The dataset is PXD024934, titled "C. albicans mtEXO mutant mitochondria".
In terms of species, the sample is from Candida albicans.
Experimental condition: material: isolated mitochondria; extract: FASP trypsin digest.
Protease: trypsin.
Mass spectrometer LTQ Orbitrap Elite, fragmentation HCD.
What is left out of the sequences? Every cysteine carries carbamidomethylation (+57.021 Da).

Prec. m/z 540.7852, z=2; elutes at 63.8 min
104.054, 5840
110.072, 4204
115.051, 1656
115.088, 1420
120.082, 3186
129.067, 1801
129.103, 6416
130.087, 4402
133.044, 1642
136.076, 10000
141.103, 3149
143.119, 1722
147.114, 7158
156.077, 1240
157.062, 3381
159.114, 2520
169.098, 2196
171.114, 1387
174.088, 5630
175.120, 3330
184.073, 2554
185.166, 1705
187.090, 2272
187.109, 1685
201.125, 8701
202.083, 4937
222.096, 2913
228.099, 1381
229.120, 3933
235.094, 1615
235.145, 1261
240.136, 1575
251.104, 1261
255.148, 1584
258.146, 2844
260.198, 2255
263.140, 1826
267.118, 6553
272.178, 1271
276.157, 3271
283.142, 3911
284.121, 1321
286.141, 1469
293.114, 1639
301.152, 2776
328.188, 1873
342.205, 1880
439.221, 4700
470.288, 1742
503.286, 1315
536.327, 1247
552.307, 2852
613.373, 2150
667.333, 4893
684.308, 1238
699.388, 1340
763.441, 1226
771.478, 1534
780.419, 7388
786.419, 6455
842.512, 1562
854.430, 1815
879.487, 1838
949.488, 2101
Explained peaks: 147.114 = y1 +K, 276.157 = y2 +E, 439.221 = y3 +Y, 552.307 = y4 +I, 667.333 = y5 +D, 780.419 = y6 +I, 879.487 = y7 +V, 202.083 = b2 +NS, 301.152 = b3 +V, 129.103 = y1-H2O, 130.087 = y1-NH3, 258.146 = y2-H2O, 949.488 = y8-NH3, 184.073 = b2-H2O, 283.142 = b3-H2O, 174.088 = a2, 328.188 = internal-VID, 342.205 = internal-IDI, 136.076 = immonium Y
Suggested sequence: NSVIDIYEK [99%]
Chemical formula: C48H77N11O17
Calculated mass: 1079.5499 Da
Precursor error: +5.5 ppm
Intensity explained: 43%
Cleavages seen: 7 of 8
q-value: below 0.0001
Measured neutral mass: 1079.556 Da
Order not shown by the fragments: N1-S2